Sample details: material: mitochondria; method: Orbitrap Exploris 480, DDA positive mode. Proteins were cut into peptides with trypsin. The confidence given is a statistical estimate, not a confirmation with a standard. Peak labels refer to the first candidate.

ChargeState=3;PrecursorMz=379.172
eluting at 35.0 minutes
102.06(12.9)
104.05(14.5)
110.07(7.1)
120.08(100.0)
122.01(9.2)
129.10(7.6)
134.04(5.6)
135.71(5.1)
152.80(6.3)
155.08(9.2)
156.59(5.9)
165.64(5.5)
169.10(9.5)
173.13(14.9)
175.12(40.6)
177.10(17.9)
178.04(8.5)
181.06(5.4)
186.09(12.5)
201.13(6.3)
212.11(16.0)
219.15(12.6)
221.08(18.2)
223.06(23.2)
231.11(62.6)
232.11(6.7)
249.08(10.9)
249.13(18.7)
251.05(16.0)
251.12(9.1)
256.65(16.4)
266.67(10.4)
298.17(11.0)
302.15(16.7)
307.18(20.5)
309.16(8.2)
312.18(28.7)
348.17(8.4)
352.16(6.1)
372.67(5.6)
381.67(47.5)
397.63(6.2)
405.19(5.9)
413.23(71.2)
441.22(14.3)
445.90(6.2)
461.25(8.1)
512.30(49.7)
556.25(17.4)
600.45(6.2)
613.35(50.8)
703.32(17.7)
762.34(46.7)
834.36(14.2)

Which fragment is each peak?
175.12 = y(1) +R, 312.18 = y(2) +H, 156.59 = y(2)^2+, 441.22 = y(3) +E, 556.25 = y(4) +D, 703.32 = y(5) +F, 352.16 = y(5)^2+, 834.36 = y(6) +M, 155.08 = b(2) +PG, 302.15 = b(3) +F, 212.11 = y(3)-H2O^2+, 102.06 = immonium E, 104.05 = immonium M, 110.07 = immonium H, 120.08 = immonium F

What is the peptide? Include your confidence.
PGFMFDEHR
Confidence in the match: 99%

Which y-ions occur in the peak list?
y1, y2, y3, y4, y5 and y6.

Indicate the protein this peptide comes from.
MIOREX complex component 2 (COQ11, Q05892), residues 200 to 208.

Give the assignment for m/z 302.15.
The annotation at m/z 302.15 is b(3), which stands for the first 3 residues (PGF), charge 1+.

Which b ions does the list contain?
b2 and b3.